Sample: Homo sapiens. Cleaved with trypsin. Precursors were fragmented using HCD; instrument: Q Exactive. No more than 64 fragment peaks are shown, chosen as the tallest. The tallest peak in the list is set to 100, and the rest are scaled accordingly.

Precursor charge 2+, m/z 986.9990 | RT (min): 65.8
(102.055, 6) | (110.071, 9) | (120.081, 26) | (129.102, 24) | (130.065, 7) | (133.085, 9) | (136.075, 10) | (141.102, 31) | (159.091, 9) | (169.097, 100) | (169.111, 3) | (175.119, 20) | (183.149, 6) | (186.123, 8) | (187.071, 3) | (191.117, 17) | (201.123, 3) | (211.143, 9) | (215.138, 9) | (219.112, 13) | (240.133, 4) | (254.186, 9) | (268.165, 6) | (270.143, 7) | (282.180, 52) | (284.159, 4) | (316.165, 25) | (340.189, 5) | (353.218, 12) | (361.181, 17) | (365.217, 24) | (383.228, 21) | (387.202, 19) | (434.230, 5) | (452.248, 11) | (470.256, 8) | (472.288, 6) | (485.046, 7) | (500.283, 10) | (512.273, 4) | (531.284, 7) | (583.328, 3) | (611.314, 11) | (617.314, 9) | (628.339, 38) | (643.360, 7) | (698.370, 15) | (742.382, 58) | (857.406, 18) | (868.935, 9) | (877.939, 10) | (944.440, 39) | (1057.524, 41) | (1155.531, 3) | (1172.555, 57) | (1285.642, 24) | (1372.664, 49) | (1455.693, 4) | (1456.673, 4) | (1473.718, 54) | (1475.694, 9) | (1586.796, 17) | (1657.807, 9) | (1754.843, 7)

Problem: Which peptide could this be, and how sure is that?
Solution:
* AFPALTSLDLSDNPGLGER	0.99

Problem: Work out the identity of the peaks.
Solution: y1 = 175.119 | y3 = 361.181 | y5 = 531.284 | y6 = 628.339 | y7 = 742.382 | y8 = 857.406 | y9 = 944.440 | y10 = 1057.524 | y11 = 1172.555 | y12 = 1285.642 | y13 = 1372.664 | y14 = 1473.718 | y15 = 1586.796 | y16 = 1657.807 | y17^2+ = 877.939 | b2 = 219.112 | b3 = 316.165 | b4 = 387.202 | b5 = 500.283 | y6-17 = 611.314 | y11-17 = 1155.531 | y14-18 = 1455.693 | y14-17 = 1456.673 | y17-18^2+ = 868.935 | b6-18 = 583.328 | a2 = 191.117 | a5 = 472.288 | internal PA-28 = 141.102 | internal PA = 169.097 | internal GE = 187.071 | internal SL = 201.123 | internal LT = 215.138 | internal PGL = 268.165 | internal PAL = 282.180 | internal PALT = 383.228 | internal PALTS = 470.256 | Imm-E = 102.055 | Imm-F = 120.081

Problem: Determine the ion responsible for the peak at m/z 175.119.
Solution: The peak at m/z 175.119 is assigned to y1, which represents the last residue (R), charge 1+.